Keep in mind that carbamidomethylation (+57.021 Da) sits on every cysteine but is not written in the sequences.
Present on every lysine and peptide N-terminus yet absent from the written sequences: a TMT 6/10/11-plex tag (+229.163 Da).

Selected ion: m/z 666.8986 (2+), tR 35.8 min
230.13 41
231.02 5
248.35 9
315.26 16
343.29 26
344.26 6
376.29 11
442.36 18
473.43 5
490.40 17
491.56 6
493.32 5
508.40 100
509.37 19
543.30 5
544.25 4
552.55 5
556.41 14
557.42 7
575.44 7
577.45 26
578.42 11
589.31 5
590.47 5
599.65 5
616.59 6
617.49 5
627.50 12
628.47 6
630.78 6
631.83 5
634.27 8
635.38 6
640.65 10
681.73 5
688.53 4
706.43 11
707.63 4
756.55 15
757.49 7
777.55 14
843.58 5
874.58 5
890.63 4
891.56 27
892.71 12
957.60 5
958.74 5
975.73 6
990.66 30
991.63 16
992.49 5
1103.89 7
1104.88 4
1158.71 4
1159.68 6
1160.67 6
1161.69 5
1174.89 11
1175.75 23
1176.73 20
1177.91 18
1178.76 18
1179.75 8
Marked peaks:
y1: 376.29
y2: 490.40
y3: 577.45
y4: 706.43
y5: 777.55
y6: 891.56
y7: 990.66
b1: 343.29
b2: 442.36
b3: 556.41
b4: 627.50
b5: 756.55
b6: 843.58
b7: 957.60
y2-NH3: 473.43
y4-H2O: 688.53
y6-NH3: 874.58
a1: 315.26
y2 isotope: 491.56
b3 isotope: 557.42
y3 isotope: 578.42
b4 isotope: 628.47
b5 isotope: 757.49
y6 isotope: 892.71
y7 isotope: 991.63
Candidates, best first:
1) IVNAESNK (confident)
Intensity explained: 43% | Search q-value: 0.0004 | From protein: Bicarbonate transporter-like transmembrane domain-containing protein (PCAL00307_LOCUS10757, A0A7S3ZVQ7) | Position in protein: 345-352 | Protein's organism: Pelagomonas calceolata | Neutral mass: 1331.783 Da

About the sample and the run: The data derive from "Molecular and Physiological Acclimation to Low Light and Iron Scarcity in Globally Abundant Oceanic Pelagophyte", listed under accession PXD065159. Sampled organism(s): Pelagomonas calceolata. The sample: strain: CCMP1756; material: cells; medium: Aquil synthetic seawater; mixed conditions: iron replete, deplete and resupply at high and low light, day and night, plus pooled reference; fraction: 9. Cleaved with trypsin. Acquisition details: instrument LTQ Orbitrap Velos, fragmentation CID. Low-resolution MS/MS; allow 0.5 m/z on fragment masses.